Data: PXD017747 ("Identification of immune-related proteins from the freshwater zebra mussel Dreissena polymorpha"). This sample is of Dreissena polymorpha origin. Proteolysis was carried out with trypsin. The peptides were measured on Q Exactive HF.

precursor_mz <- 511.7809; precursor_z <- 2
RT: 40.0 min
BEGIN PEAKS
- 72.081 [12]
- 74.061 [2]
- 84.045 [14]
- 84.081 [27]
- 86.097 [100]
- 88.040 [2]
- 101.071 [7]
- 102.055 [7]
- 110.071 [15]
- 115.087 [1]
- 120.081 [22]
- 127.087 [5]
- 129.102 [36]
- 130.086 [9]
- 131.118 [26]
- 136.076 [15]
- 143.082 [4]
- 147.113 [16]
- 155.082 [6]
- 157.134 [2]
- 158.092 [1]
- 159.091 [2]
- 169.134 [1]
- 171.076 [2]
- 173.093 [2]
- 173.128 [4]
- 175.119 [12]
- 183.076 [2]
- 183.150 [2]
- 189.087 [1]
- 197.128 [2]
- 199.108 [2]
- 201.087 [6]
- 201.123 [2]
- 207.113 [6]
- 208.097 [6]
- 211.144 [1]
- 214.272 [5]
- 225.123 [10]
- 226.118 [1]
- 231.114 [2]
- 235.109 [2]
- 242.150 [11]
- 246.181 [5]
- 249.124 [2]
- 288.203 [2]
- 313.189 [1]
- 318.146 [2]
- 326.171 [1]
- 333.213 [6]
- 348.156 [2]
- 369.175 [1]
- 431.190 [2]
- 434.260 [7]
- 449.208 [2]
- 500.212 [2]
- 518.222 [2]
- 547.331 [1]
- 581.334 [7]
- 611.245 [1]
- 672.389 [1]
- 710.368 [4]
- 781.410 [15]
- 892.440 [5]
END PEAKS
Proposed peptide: LQAEFTSVK (high)
Elemental formula: C46H75N11O15
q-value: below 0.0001
Species: Dreissena polymorpha
Observed mass: 1021.547 Da
Stretches of unproven order: L1-Q2
Assigned peaks:
| m/z | ion |
|---|---|
| 72.081 | imm V |
| 74.061 | imm T |
| 84.045 | imm E-H2O |
| 84.081 | imm K-NH3 |
| 86.097 | imm L/I |
| 101.071 | imm Q |
| 102.055 | imm E |
| 120.081 | imm F |
| 129.102 | y1-H2O |
| 130.086 | y1-NH3 |
| 147.113 | y1 |
| 171.076 | TS-H2O internal |
| 173.093 | AE-CO internal |
| 183.076 | AE-H2O internal |
| 189.087 | TS internal |
| 201.087 | AE internal |
| 225.123 | b2-NH3 |
| 231.114 | FT-H2O internal |
| 242.150 | b2 |
| 246.181 | y2 |
| 249.124 | FT internal |
| 313.189 | b3 |
| 333.213 | y3 |
| 348.156 | AEF internal |
| 434.260 | y4 |
| 581.334 | y5 |
| 710.368 | y6 |
| 781.410 | y7 |
| 892.440 | y8-NH3 |